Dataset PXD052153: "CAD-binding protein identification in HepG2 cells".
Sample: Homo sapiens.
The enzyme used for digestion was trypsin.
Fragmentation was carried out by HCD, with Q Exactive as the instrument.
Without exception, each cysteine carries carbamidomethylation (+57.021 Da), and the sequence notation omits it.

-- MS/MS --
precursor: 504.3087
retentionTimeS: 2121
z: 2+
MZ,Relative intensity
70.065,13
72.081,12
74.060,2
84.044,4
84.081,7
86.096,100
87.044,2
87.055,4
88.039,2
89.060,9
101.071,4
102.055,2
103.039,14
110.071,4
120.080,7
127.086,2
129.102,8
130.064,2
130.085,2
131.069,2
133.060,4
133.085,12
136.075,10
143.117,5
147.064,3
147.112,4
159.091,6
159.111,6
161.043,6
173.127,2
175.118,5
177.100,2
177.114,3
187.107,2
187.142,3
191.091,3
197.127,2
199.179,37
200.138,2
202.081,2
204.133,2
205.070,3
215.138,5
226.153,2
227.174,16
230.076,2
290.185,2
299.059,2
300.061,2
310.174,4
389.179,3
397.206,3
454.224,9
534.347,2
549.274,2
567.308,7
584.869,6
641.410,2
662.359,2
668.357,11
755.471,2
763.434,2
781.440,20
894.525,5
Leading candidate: ILLTIGSYK (confidence 99%)
Precursor error: -3.4 ppm
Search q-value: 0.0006
From protein: Multifunctional protein CAD (CAD, P27708)
Location: 1315-1323
Observed mass: 1006.603 Da
Specificity: one end was not made by the enzyme
Explained peaks:
y1	147.112
y2	310.174
y3	397.206
y4	454.224
y5	567.308
y6	668.357
y7	781.440
y8	894.525
b2	227.174
y1-H2O	129.102
y1-NH3	130.085
y7-H2O	763.434
a2	199.179
internal LT-CO	187.142
internal LT-H2O	197.127
internal LT	215.138
imm. T	74.060
imm. K-NH3	84.081
imm. L/I	86.096
imm. Y	136.075